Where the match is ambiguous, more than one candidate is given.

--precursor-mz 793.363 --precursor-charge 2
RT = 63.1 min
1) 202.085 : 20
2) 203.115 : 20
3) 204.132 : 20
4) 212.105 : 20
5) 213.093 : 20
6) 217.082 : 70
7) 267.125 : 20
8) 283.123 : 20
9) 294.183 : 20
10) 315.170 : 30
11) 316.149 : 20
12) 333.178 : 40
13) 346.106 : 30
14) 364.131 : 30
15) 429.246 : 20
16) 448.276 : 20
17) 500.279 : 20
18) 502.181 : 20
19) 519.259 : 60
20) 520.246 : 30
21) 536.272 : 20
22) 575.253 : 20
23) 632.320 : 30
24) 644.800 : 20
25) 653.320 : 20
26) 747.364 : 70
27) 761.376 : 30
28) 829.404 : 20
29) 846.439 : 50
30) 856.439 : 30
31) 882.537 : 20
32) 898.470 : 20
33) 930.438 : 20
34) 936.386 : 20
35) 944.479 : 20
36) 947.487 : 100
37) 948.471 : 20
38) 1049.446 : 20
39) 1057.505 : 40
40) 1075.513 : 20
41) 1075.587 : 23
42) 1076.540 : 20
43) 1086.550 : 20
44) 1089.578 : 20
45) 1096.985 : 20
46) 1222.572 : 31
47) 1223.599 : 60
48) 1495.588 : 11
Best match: TDM[+15.9949]FQTVDLWEGK
Confidence in the match: confident, 99%
Formula: C70H104N16O24S
Matched intensity: 40%
Bonds covered: 7 of 12
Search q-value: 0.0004
Precursor neutral mass: 1584.711 Da
Stretches of unproven order: T1-D2, M3-Q5, D8-L9, G12-K13
Annotated peaks: 204.132 is y(2), 333.178 is y(3), 519.259 is y(4), 747.364 is y(6), 846.439 is y(7), 947.487 is y(8), 217.082 is b(2), 315.170 is y(3)-18, 316.149 is y(3)-17, 829.404 is y(7)-17, 346.106 is b(3)-18, 936.386 is b(8)-18, 1049.446 is b(9)-18

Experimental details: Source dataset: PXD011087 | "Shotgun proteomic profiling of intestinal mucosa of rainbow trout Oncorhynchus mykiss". Taxon: Oncorhynchus mykiss. Digestion: trypsin. Measured on TripleTOF 5600.